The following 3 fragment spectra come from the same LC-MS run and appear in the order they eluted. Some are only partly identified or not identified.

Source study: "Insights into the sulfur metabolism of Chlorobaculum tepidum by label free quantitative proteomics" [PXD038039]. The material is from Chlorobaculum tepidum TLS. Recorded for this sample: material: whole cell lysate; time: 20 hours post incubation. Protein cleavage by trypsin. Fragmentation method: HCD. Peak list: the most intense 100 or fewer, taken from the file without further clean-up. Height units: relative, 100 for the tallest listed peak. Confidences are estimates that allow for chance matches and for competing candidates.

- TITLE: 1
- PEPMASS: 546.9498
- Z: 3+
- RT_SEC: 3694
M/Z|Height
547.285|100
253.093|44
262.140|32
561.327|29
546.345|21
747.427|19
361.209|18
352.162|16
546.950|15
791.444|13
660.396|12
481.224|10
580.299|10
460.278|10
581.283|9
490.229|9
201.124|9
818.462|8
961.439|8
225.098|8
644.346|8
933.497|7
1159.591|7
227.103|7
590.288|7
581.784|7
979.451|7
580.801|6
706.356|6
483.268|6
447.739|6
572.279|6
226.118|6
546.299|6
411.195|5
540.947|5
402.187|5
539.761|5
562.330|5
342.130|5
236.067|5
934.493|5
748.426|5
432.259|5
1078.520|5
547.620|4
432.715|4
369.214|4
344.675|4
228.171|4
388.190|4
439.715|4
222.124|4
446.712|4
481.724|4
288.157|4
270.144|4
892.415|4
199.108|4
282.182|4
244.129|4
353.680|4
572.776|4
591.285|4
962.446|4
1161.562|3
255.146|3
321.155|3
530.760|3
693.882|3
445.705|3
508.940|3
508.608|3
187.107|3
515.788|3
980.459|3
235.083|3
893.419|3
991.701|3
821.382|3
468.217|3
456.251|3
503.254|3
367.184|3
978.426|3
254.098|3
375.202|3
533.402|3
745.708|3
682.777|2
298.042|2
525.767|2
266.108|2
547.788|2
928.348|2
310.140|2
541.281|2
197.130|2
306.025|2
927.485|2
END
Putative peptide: DHVKPEDASVTVVDK [99%]
PTMs: none | Formula: C70H115N19O26 | Bond coverage: 12 of 14 | Organism: Chlorobaculum tepidum | Measured neutral mass: 1637.828 Da | Stretches of unproven order: P5-E6, D14-K15
Annotated peaks: 187.107 (internal-SV); 199.108 (internal-PE-CO); 201.124 (internal-VT); 225.098 (a2); 227.103 (internal-PE); 228.171 (internal-VK); 235.083 (b2-H2O); 244.129 (y2-H2O); 253.093 (b2); 254.098 (b2 13C); 262.140 (y2); 270.144 (internal-SVT-H2O); 288.157 (internal-SVT); 342.130 (internal-PED); 344.675 (b6-H2O++); 352.162 (b3); 353.680 (b6++); 361.209 (y3); 402.187 (b7-H2O++); 411.195 (b7++); 446.712 (b8++); 460.278 (y4); 481.224 (b9-H2O++); 481.724 (b9-H2O++ 13C); 490.229 (b9++); 508.608 (y14+++); 508.940 (y14+++ 13C); 530.760 (b10-H2O++); 539.761 (b10++); 540.947 (precursor-H2O+++); 541.281 (precursor-H2O+++ 13C); 546.950 (precursor+++); 561.327 (y5); 562.330 (y5 13C); 580.299 (y11++); 580.801 (y11++ 13C); 581.283 (b11-H2O++); 581.784 (b11-H2O++ 13C); 590.288 (b11++); 644.346 (y12++); 660.396 (y6); 693.882 (y13++); 706.356 (b6); 747.427 (y7); 748.426 (y7 13C); 818.462 (y8); 821.382 (b7); 892.415 (b8); 893.419 (b8 13C); 933.497 (y9); 934.493 (y9 13C); 961.439 (b9-H2O); 962.446 (b9-H2O 13C); 979.451 (b9); 980.459 (b9 13C); 1078.520 (b10); 1159.591 (y11); 1161.562 (b11-H2O)

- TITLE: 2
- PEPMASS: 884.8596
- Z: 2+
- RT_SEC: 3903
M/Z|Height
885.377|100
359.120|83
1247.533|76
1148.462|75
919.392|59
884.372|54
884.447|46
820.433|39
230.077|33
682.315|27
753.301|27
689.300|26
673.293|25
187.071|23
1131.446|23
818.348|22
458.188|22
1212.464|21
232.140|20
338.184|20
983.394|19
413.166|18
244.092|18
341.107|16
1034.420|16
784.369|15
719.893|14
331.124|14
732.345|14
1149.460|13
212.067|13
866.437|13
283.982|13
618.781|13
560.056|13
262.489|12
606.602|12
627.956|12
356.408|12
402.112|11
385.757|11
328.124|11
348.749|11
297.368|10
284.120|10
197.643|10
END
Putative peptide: DGGEVVNDTEGMENM[+15.9949]R [45%]; else DGGEVVNDTEGM[+15.9949]ENMR [45%]
Positional isomers that this scan does not fully resolve.
Organism: Chlorobaculum tepidum | Measured neutral mass: 1767.705 Da
Annotated peaks for the leading candidate: 212.067 (b3-H2O); 230.077 (b3); 244.092 (internal-GGE); 331.124 (a4); 341.107 (b4-H2O); 359.120 (b4); 458.188 (b5); 689.300 (y6-CH4SO); 753.301 (y6); 818.348 (y15-H2O++); 919.392 (y8-CH4SO); 983.394 (y8); 1034.420 (y9-CH4SO); 1148.462 (y10-CH4SO); 1149.460 (y10-CH4SO 13C); 1212.464 (y10); 1247.533 (y11-CH4SO)

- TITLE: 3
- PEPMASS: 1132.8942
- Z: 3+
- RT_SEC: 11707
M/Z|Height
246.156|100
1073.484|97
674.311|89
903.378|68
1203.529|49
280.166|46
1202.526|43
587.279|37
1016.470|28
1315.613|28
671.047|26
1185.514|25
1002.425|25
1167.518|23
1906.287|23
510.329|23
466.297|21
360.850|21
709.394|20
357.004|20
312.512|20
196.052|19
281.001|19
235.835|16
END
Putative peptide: AINSYNSVTSQPVTLVYMLLEGINDSPEDAR [90%]
PTMs: none | Formula: C147H234N38O52S | Bond coverage: 8 of 30 | Organism: Chlorobaculum tepidum | Measured neutral mass: 3395.661 Da | Stretches of unproven order: A1-L19, N24-D25, P27-D29, A30-R31
Annotated peaks: 246.156 (y2); 510.329 (internal-PVTLV); 587.279 (y5); 674.311 (y6); 903.378 (y8); 1016.470 (y9); 1073.484 (y10); 1202.526 (y11); 1203.529 (y11 13C); 1315.613 (y12)